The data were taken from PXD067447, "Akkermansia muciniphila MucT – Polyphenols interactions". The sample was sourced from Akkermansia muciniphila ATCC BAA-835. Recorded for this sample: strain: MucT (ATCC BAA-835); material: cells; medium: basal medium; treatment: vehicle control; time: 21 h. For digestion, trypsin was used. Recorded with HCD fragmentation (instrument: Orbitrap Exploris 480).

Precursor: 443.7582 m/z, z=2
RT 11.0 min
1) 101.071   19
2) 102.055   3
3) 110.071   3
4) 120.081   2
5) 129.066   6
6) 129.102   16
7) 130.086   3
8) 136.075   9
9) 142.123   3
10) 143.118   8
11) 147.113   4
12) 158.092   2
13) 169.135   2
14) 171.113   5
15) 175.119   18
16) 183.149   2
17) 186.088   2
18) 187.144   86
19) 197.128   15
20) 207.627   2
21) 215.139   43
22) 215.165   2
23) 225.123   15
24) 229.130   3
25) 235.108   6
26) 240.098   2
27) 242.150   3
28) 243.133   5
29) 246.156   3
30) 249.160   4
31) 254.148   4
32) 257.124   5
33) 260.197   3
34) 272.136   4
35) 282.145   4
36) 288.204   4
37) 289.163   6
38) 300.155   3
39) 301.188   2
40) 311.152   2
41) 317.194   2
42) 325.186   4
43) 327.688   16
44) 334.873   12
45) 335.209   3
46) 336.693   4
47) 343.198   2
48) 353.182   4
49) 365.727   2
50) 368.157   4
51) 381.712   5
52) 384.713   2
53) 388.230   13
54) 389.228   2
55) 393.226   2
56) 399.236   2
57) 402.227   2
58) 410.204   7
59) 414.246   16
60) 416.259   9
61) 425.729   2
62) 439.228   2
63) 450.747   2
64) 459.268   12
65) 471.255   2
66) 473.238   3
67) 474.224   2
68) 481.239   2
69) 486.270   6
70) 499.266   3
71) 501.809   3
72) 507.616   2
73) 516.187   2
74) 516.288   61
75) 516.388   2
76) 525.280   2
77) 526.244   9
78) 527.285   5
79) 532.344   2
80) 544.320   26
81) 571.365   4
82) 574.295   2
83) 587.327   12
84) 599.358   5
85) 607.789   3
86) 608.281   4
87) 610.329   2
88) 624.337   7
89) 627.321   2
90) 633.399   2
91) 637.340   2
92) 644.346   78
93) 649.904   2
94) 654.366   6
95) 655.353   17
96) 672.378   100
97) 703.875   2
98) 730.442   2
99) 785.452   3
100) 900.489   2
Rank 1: TIQQQIR - 0.99
Modified residues: none | Monoisotopic mass: 885.5032 Da | Precursor mass error: -1.5 ppm | Bond coverage: 5 of 6 | Protein: Rad50/SbcC-type AAA domain-containing protein (Amuc_0328, B2UMW2) | Position in protein: 441-447 | Residues whose order the peaks leave open: T1-I2
Interpreted peaks:
- immonium Q, 101.07
- y1-17, 158.09
- y1, 175.12
- a2, 187.14
- b2-18, 197.13
- b2, 215.14
- int QQ-28, 229.13
- int IQ, 242.15
- int QQ, 257.12
- y2, 288.20
- b3-18, 325.19
- y5^2, 336.69
- b3, 343.20
- y3-17, 399.24
- y3, 416.26
- b4, 471.26
- y4, 544.32
- y5-17, 655.35
- y5, 672.38
Probably co-isolated: ELGAGAVNR (2+), giving b2 243.13, y2 289.16, b3 300.16, y3 388.23, y4 459.27, y5 516.29, y6 587.33, y7 644.35